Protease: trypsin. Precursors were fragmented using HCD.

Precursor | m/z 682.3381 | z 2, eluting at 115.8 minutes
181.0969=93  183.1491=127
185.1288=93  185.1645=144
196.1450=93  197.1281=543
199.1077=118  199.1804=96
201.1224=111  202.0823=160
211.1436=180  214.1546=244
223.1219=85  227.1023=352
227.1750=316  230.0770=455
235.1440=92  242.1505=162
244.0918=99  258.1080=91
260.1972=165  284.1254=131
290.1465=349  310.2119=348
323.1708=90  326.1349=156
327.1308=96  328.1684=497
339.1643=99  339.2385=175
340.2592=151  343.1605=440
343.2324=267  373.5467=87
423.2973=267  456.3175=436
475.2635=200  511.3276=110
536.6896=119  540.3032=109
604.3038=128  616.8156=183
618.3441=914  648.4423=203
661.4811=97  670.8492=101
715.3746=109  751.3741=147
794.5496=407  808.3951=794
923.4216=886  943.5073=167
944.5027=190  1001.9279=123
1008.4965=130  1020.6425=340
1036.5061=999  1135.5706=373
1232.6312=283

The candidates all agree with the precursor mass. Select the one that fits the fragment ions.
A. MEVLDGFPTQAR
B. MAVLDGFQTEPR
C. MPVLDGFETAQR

MPVLDGFETAQR, option C. Counting the matched b and y ions gives 3 for A, 2 for B and 10 for C.

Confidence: 99%
Assignments:
- internal-PVL, 310.2119
- b3, 328.1684
- y4, 475.2635
- y5, 604.3038
- y11++, 616.8156
- y6, 751.3741
- y7, 808.3951
- y8, 923.4216
- y9, 1036.5061
- y10, 1135.5706
- y11, 1232.6312